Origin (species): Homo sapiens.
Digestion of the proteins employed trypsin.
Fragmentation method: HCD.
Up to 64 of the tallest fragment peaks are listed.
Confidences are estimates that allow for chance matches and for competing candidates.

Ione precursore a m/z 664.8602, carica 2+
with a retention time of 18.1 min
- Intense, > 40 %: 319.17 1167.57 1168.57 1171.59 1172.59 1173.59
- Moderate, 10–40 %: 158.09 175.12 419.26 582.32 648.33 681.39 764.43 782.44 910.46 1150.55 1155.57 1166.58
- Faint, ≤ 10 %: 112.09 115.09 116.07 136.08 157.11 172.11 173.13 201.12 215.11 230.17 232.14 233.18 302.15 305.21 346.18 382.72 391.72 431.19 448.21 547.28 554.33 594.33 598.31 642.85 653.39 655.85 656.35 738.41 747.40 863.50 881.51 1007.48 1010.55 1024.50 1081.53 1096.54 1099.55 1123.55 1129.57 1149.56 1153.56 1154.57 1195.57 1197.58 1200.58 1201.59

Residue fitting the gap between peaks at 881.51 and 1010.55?
The distance between the peaks is 129.04, which fits the residue mass of glutamate (E), 129.04.

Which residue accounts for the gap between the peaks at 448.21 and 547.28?
They sit 99.07 apart, and that matches valine (V) (residue mass 99.07).

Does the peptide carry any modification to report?
Yes, report a TMTpro tag on the N-terminus.

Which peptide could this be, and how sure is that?
[TMTpro]-NYVTVESGR, confident, 99%

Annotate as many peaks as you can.
175.12 = y_1; 232.14 = y_2; 319.17 = y_3; 448.21 = y_4; 547.28 = y_5; 648.33 = y_6; 747.40 = y_7; 910.46 = y_8; 419.26 = b_1; 582.32 = b_2; 681.39 = b_3; 782.44 = b_4; 881.51 = b_5; 1010.55 = b_6; 157.11 = y_1-H2O; 158.09 = y_1-NH3; 215.11 = y_2-NH3; 302.15 = y_3-NH3; 431.19 = y_4-NH3; 764.43 = b_4-H2O; 863.50 = b_5-H2O; 554.33 = a_2; 653.39 = a_3; 655.85 = precursor-H2O++; 656.35 = precursor-NH3++; 112.09 = imm(R-NH3); 136.08 = imm(Y); 305.21 = intact tag

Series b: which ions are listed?
b1, b2, b3, b4, b5 and b6.

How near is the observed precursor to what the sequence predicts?
From the calculated m/z, 664.8601, an error of +0.1 ppm follows.